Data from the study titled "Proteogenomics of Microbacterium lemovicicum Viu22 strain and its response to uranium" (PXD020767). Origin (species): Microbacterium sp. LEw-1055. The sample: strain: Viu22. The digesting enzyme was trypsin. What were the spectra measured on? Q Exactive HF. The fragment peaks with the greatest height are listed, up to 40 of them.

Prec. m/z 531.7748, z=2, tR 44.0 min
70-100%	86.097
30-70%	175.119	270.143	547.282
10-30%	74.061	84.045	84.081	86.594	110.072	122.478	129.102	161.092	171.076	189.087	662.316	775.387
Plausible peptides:
1. TSVLDGVSER, probability 0.99
Modified residues: none
Chemical formula: C43H75N13O18
Precursor error: -0.2 ppm
Share of listed intensity explained: 82%
Cleavages seen: 5 of 9
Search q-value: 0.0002
Order not fixed by the main ion series: T1-S2, G6-E9
Annotation:
a1	74.061
immonium E-H2O	84.045
immonium L/I	86.097
a2	161.092
b2-H2O	171.076
y1	175.119
b2	189.087
b3-H2O	270.143
y5	547.282
y6	662.316
y7	775.387